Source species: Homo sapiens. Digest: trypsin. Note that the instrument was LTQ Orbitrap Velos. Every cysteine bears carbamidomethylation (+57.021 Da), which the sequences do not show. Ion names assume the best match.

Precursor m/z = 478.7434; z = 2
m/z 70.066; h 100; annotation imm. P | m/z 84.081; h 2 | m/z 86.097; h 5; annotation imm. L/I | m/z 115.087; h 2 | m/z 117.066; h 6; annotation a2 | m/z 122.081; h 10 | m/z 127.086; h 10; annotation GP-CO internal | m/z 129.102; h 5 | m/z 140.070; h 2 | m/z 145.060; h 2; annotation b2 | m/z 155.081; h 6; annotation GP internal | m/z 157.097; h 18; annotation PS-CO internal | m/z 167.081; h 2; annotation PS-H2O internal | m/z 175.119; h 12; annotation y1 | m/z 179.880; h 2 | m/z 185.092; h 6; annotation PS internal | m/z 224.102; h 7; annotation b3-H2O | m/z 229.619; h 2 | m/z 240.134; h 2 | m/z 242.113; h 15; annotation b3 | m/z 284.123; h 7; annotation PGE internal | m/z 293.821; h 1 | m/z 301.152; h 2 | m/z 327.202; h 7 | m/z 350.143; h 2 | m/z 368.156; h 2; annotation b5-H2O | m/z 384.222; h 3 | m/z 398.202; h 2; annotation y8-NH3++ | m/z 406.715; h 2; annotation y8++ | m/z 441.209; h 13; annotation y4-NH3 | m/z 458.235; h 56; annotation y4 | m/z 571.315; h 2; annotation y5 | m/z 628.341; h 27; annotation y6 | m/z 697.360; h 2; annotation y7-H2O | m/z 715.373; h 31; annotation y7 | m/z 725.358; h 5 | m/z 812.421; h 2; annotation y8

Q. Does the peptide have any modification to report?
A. None.

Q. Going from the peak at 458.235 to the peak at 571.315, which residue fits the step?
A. Gap 113.080: leucine or isoleucine (L/I), residue mass 113.084.

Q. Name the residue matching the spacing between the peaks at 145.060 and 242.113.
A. A difference of 97.053 is observed; it matches proline (P), residue mass 97.053.

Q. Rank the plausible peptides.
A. SGPSGLPGER (prob. 0.99)

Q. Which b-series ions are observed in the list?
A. b2 and b3.

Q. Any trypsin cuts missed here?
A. No, none.